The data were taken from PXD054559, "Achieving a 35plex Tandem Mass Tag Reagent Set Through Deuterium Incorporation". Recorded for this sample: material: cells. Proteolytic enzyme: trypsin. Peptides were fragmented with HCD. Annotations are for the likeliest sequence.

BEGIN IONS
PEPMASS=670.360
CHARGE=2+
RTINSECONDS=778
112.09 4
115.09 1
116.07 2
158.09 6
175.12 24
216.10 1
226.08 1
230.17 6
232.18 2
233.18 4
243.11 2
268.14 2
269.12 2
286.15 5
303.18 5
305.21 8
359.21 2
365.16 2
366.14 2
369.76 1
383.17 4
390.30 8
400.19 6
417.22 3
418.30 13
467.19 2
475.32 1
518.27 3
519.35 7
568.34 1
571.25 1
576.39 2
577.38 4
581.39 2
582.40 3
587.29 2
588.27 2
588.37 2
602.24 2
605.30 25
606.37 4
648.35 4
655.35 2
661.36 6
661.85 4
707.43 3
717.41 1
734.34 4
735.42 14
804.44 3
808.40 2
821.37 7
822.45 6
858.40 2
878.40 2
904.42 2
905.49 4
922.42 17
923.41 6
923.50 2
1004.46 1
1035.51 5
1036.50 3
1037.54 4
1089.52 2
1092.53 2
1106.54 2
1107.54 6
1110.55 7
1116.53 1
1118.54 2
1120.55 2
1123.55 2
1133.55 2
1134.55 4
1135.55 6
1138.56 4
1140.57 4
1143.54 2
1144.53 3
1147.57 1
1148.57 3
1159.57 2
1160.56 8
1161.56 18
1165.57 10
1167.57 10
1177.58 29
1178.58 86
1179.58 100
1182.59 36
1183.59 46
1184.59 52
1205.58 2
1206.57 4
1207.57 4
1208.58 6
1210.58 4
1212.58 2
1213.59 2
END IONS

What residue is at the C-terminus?
Arginine (R)

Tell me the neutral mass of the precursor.
It comes to 1338.705 Da, via (m/z − 1.00728) × 2.

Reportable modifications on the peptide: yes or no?
The answer is yes: a TMTpro tag on the N-terminus.

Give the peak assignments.
175.12,y1
303.18,y2
417.22,y3
518.27,y4
605.30,y5
734.34,y6
821.37,y7
922.42,y8
418.30,b1
519.35,b2
606.37,b3
735.42,b4
822.45,b5
923.50,b6
1037.54,b7
158.09,y1-NH3
286.15,y2-NH3
400.19,y3-NH3
587.29,y5-H2O
588.27,y5-NH3
904.42,y8-H2O
588.37,b3-H2O
717.41,b4-H2O
804.44,b5-H2O
905.49,b6-H2O
1148.57,b8-NH3
390.30,a1
707.43,a4
661.36,precursor-H2O++
661.85,precursor-NH3++
112.09,imm. R-NH3
305.21,cleaved tag

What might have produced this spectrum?
(+304.21)-LTSESTNQR
Assignment confidence: 99%
Alternative assignments: none close

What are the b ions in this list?
b1, b2, b3, b4, b5, b6 and b7.